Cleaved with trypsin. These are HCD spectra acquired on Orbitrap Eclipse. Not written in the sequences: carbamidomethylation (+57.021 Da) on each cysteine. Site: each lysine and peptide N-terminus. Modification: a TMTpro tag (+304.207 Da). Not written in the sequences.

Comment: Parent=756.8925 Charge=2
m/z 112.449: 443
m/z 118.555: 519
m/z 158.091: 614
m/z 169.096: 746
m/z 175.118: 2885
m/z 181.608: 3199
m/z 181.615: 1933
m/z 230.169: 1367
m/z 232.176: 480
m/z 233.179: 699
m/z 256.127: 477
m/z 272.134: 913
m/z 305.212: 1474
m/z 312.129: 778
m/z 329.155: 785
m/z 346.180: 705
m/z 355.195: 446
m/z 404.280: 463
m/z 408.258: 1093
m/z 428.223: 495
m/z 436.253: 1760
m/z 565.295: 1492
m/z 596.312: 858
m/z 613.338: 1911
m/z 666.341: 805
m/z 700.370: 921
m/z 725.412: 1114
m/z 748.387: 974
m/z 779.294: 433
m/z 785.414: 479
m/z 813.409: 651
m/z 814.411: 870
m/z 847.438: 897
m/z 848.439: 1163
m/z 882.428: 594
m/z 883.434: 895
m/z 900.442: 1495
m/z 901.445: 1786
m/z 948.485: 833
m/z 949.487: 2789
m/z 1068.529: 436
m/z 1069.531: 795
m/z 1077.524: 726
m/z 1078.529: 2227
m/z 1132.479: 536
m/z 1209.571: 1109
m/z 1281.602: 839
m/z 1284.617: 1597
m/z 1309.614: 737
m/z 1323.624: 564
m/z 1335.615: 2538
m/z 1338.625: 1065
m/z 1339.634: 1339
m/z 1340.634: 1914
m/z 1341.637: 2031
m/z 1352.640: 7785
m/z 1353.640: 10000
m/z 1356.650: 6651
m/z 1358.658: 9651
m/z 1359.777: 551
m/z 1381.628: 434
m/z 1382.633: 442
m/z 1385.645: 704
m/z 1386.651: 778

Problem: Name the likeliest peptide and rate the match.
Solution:
1. METFSPAVGNR [confident]

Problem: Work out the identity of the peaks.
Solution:
175.118,y1
346.180,y3
613.338,y6
700.370,y7
847.438,y8
948.485,y9
1077.524,y10
436.253,b1
565.295,b2
666.341,b3
813.409,b4
900.442,b5
1068.529,b7
158.091,y1-NH3
272.134,y2-NH3
329.155,y3-NH3
428.223,y4-NH3
596.312,y6-NH3
882.428,b5-H2O
408.258,a1
785.414,a4
256.127,internal-SPA
355.195,internal-SPAV
305.212,cleaved tag

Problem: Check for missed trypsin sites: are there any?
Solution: Count: 0.

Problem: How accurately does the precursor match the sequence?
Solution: The computed m/z is 756.8936; the error is therefore -1.5 ppm.

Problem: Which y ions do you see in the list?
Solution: y1, y3, y6, y7, y8, y9 and y10.

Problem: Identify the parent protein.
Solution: HAUS augmin-like complex subunit 6 (HAUS6, Q7Z4H7), residues 711 to 721.